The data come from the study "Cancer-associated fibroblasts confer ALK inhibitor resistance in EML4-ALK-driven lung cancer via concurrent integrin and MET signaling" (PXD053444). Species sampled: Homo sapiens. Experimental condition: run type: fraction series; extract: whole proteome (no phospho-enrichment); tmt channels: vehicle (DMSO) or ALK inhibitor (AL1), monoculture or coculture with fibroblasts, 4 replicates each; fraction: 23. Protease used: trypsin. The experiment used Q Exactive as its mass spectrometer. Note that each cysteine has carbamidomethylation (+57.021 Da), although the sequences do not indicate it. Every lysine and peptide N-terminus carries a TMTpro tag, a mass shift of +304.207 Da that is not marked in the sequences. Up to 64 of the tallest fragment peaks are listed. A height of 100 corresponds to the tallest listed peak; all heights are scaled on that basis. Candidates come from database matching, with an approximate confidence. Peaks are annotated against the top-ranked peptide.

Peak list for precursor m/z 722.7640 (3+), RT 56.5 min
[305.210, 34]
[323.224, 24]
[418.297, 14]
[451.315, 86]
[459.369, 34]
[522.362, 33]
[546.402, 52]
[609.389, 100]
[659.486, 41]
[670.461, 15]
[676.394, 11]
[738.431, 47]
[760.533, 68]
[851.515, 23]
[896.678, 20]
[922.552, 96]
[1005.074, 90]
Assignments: [(451.315, "y1 +K"), (522.362, "y2 +A"), (609.389, "y3 +S"), (738.431, "y4 +E"), (851.515, "y5 +L"), (922.552, "y6 +A"), (418.297, "b1 +L"), (670.461, "b3-NH3"), (659.486, "a3")]
Matches:
  LLRLGNSADALESAK (0.99)
Modified residues: only the fixed ones
Calculated mass: 2165.2665 Da
Error: +1.7 ppm
Intensity explained: 58%
Cleavages seen: 7 of 14
Protein match: Peroxisomal membrane protein 11B (PEX11B, O96011)
Species: Homo sapiens